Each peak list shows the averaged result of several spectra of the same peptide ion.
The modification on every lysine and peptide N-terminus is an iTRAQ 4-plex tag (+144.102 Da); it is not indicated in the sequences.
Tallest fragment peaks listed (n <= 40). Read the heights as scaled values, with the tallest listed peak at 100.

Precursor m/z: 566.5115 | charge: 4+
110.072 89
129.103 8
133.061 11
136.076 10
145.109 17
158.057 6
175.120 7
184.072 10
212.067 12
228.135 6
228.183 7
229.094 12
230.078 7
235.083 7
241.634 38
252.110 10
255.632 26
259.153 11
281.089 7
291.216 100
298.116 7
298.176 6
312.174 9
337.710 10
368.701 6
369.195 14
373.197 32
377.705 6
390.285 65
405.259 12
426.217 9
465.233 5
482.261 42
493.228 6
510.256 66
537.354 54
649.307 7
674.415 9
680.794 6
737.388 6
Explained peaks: y1+ +K = 291.216, y2+ +V = 390.285, y3+ +F = 537.354, y4+ +H = 674.415, y4++ = 337.710, b1+ +N = 259.153, b2+ +N = 373.197, b3+ +H = 510.256, b3++ = 255.632, b4++ +L = 312.174, b5+ +N = 737.388, b5++ = 369.195, b6++ +N = 426.217, b3-NH3+ = 493.228, a3+ = 482.261, internal LN = 228.135, internal NN = 229.094, internal ND = 230.078, internal NH = 252.110, imm H = 110.072, whole tag = 145.109
Peptide: NNHLNNS(ph)NNNDNHFVK
Certainty: 99%
Runners-up: none
PTMs: phosphorylation on S7; Elemental formula: C85[13C]6H140N31[15N]2O33P; Cleavages seen: 10 of 15; Residues whose order the peaks leave open: S7-N12

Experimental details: The sample derives from Plasmodium falciparum. The peptide ions were fragmented by HCD.